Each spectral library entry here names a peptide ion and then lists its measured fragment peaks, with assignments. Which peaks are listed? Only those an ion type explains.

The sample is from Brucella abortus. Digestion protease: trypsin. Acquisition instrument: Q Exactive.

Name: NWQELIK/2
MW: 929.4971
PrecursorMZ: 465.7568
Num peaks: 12
129.103 34 y1-H2O
147.113 72 y1
159.092 86 immonium W
260.197 41 y2
273.134 86 a2
371.194 36 QEL internal
373.283 19 y3
502.320 31 y4
612.374 32 y5-H2O
613.359 80 y5-NH3
630.383 100 y5
816.457 14 y6
Probability: 99%